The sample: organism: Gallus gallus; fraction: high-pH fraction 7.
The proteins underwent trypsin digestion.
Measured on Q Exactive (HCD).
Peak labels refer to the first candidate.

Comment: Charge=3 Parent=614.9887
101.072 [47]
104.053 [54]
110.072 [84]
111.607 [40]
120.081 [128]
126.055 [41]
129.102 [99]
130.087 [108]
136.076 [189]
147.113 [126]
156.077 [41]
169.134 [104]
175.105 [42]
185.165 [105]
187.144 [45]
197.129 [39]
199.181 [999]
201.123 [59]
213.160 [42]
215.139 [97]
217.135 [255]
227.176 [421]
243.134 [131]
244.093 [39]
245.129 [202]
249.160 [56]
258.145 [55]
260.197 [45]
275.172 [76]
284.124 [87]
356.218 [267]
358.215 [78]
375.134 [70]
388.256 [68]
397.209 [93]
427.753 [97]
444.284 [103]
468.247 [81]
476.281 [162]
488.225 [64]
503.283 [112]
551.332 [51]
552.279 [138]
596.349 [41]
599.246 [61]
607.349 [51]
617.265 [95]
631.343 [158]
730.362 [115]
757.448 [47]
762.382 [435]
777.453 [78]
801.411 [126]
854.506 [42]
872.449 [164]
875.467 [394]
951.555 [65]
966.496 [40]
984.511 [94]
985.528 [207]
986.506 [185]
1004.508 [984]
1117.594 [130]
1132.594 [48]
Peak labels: Imm-Y = 136.076, y1 = 147.113, y1-17 = 130.087, y4 = 444.284, y1-18 = 129.102, b4 = 397.209, y7 = 777.453, y5 = 607.349, Imm-Q = 101.072, y2 = 260.197
Peptide: TTPPPPYPSQGLYPSLK (0.75); or ILEFIDGFDWKFGQK (0.05)
The fragments do not clearly separate these candidates.
Observed mass: 1841.944 Da